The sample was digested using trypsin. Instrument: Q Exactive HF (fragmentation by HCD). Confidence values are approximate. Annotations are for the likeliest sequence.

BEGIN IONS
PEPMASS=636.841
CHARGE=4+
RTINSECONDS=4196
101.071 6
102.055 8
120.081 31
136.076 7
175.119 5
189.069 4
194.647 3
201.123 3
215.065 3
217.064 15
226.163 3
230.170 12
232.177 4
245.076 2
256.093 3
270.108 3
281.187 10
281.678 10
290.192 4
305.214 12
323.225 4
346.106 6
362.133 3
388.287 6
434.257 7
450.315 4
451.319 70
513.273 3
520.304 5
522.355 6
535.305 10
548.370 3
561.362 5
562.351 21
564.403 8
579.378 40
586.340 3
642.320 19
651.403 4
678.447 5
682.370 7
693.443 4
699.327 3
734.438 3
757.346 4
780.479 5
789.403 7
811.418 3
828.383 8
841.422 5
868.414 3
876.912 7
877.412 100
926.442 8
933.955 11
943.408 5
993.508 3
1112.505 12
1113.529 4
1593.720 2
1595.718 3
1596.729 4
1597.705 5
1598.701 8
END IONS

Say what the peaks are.
451.319	y1
226.163	y1^2
579.378	y2
290.192	y2^2
678.447	y3
434.257	b1
535.305	b2
682.370	b3
811.418	b4
926.442	b5
1112.505	b7
699.327	b9^2
877.412	b13^2
933.955	b14^2
562.351	y2-NH3
281.678	y2-NH3^2
868.414	b13-H2O^2
245.076	ED internal
101.071	Imm-Q
102.055	Imm-E
120.081	Imm-F
305.214	cleaved tag

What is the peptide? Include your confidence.
[TMTpro]-ETFEDADERLGADIVQK[TMTpro] - very strong

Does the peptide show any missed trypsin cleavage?
Yes, 1: after R9.

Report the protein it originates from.
Chaperonin 60 subunit alpha 1, chloroplastic (CPN60A1, P21238), residues 475 to 491; the same sequence is also encoded elsewhere (other genes: 2).

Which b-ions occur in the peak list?
b1, b2, b3, b4, b5, b7, b9, b13 and b14.